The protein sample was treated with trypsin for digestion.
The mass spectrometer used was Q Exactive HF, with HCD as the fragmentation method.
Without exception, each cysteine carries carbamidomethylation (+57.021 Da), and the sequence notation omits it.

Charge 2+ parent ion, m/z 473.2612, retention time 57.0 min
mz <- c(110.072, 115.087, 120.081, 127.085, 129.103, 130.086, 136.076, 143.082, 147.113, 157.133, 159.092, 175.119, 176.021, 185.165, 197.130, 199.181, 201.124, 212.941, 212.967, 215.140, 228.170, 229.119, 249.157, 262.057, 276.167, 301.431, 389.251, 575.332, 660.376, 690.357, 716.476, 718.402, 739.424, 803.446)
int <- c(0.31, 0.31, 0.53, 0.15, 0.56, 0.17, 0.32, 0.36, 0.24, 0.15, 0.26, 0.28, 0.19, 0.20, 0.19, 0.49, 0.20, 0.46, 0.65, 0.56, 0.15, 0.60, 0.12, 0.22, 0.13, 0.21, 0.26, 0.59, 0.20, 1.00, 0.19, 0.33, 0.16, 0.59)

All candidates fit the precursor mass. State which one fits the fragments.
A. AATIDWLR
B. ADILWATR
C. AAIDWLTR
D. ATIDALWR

C, AAIDWLTR. Matching b and y ions: 3 for A, 2 for B, 7 for C and 1 for D.

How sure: 99%
Interpreted peaks:
  115.087 a2
  143.082 b2
  159.092 imm. W
  175.119 y1
  228.170 a3
  276.167 y2
  389.251 y3
  575.332 y4
  690.357 y5
  803.446 y6